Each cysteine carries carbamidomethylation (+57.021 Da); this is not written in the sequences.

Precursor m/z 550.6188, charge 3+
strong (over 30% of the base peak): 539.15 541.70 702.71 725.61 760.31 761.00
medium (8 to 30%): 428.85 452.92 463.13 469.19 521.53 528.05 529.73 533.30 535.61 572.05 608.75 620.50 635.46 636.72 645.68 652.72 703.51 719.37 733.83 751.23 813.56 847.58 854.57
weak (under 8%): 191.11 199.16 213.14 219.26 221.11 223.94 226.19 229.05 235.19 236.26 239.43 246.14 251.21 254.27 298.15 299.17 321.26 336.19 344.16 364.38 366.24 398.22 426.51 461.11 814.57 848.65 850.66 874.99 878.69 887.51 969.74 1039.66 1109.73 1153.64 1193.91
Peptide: LVNK(+8)PNGFYTFDNL
Estimated probability: 99%
Lower-ranked matches: nothing close
Modified residues: a heavy SILAC label on K4 | Monoisotopic mass: 1648.8341 Da | Error: +0.3 ppm | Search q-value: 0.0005 | Organism: Staphylococcus aureus | Observed mass: 1648.835 Da
Explained peaks:
760.31 → b13++
702.71 → b12++
521.53 → b9++
719.37 → y12++
572.05 → b10++
636.72 → b11-H2O++ or b11-NH3++
751.23 → b13-H2O++ or b13-NH3++
645.68 → b11++
463.13 → b4
344.16 → y3-NH3
878.69 → b8
246.14 → y2
366.24 → b7++
213.14 → b2
229.05 → y2-NH3

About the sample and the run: Sample species: Staphylococcus aureus subsp. aureus str. Newman. Sample details: strain: Newman; material: cells; medium: chemically defined medium without methionine; treatment: methionine addition after methionine deprivation; dose: 10 mM methionine. Enzymatic digestion was performed using trypsin. MS2 resolution: low (0.5 m/z tolerance).